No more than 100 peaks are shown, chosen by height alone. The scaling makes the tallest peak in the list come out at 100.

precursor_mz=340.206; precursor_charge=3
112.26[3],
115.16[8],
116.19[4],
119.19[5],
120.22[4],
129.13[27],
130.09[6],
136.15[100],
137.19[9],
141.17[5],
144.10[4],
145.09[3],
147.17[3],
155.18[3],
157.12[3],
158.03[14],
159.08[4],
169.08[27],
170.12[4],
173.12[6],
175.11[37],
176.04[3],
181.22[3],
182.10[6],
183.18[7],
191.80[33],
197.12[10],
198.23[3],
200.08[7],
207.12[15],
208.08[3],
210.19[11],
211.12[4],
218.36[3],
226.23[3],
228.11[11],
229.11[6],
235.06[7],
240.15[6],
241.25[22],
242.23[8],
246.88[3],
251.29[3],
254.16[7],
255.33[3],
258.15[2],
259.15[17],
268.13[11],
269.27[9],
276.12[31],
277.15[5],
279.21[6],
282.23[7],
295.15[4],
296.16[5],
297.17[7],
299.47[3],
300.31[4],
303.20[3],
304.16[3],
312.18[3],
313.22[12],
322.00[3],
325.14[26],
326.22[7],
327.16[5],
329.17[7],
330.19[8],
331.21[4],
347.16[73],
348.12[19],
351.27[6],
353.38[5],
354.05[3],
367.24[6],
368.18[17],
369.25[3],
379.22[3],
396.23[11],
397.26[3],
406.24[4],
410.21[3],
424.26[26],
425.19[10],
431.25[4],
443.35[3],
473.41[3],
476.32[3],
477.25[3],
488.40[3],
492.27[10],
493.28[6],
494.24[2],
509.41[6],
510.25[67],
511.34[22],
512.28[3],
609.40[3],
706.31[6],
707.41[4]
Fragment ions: 175.11 y1, 276.12 y2, 347.16 y3, 510.25 y4, 609.40 y5, 706.31 y6, 313.22 b3, 410.21 b4, 509.41 b5, 158.03 y1-17, 259.15 y2-17, 197.12 b4-17^2 or b4-18^2, 492.27 y4-18 or b5-17, 136.15 imm. Y, 511.34 y4 M+1
Top candidate: IKAPVYATR (prob. 0.99)
Molecular formula: C47H79N13O12 | Calculated mass: 1017.5971 Da | Share of listed intensity explained: 41%

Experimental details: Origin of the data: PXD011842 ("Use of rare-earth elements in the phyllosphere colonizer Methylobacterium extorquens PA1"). Source species: Methylorubrum extorquens PA1. Sample conditions: strain: PA1; material: bacterial cells; setting: in planta (Arabidopsis thaliana phyllosphere). Peptides were generated by digestion with trypsin. Instrument used: Orbitrap Fusion. Fragmentation used: HCD. Fragments were measured at unit resolution, so match them within 0.5 m/z.